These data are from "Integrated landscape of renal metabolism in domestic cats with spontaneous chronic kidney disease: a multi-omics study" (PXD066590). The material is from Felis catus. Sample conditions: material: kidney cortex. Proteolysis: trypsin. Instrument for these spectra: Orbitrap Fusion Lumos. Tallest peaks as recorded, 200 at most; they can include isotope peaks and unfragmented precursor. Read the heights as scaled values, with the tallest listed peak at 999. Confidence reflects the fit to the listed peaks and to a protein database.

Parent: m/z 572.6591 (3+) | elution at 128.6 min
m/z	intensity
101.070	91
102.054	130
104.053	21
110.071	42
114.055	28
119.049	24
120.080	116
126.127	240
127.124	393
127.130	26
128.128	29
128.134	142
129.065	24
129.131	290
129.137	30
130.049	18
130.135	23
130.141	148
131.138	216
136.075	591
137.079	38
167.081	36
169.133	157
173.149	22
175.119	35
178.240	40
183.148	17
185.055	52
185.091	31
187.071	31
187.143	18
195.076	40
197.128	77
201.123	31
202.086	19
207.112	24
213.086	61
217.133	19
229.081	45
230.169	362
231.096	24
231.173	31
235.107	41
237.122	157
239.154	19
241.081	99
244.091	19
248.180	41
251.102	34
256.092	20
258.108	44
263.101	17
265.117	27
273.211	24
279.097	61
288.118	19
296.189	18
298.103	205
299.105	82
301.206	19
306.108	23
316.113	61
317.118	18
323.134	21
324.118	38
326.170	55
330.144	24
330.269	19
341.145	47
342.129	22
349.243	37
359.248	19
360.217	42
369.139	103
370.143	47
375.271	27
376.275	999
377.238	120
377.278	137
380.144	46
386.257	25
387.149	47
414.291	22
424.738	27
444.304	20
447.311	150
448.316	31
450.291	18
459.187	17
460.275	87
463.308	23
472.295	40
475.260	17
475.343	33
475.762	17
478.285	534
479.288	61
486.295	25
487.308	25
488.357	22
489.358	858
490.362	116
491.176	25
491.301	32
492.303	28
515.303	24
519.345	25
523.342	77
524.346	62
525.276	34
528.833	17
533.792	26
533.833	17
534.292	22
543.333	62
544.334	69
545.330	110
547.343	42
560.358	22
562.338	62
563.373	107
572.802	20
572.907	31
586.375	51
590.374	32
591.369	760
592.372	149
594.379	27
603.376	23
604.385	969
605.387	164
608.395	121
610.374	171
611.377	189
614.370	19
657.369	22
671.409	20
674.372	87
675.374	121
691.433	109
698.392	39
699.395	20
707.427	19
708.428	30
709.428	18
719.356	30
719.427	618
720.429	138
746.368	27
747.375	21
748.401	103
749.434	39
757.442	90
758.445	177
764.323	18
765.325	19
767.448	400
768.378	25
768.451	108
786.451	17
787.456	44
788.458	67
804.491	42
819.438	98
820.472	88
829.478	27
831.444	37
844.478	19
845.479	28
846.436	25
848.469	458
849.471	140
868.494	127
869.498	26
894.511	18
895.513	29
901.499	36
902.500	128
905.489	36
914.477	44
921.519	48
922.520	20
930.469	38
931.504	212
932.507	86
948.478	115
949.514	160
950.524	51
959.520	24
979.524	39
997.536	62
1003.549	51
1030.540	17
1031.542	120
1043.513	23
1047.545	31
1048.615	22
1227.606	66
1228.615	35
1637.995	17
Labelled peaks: 101.07 imm. Q, 102.05 imm. E, 120.08 imm. F, 126.13 tag reporter, 127.12 tag reporter, 127.13 tag reporter, 128.13 tag reporter, 128.13 tag reporter, 129.13 tag reporter, 129.14 tag reporter, 130.14 tag reporter, 130.14 tag reporter, 131.14 tag reporter, 136.08 imm. Y, 137.08 imm. Y iso1, 213.09 ET-H2O internal, 230.17 tag ion, 231.10 ET internal, 231.17 tag ion iso1, 237.12 TY-CO internal, 251.10 YD-CO internal, 258.11 QE internal, 265.12 TY internal, 279.10 YD internal, 349.24 a1, 359.25 y1-NH3, 376.28 y1, 377.24 b1, 377.28 y1 iso1, 380.14 TYD internal, 450.29 a2, 460.28 b2-H2O, 478.29 b2, 479.29 b2 iso1, 489.36 y2, 490.36 y2 iso1, 563.37 a3, 586.38 y3-H2O, 591.37 b3, 592.37 b3 iso1, 604.39 y3, 605.39 y3 iso1, 691.43 a4, 719.43 b4, 720.43 b4 iso1, 749.43 y4-H2O, 767.45 y4, 768.45 y4 iso1, 820.47 a5, 831.44 b5-NH3, 848.47 b5, 849.47 b5 iso1, 868.49 y5, 869.50 y5 iso1, 921.52 a6, 922.52 a6 iso1, 931.50 b6-H2O, 932.51 b6-H2O iso1, 949.51 b6, 950.52 b6 iso1, 979.52 y6-H2O, 997.54 y6, 1227.61 b8, 1228.62 b8 iso1
Interpretation: (+229.16)-FTLQETYDLK(+229.16) (99%)
Mods: a TMT 6/10/11-plex tag on the N-terminus and a TMT 6/10/11-plex tag on K10
Theoretical neutral mass: 1714.9547 Da
Error: +0.4 ppm
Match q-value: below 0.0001
Protein match: Serpin B10 (SERPINB10, A0ABI7X796)
Protein positions: 293-302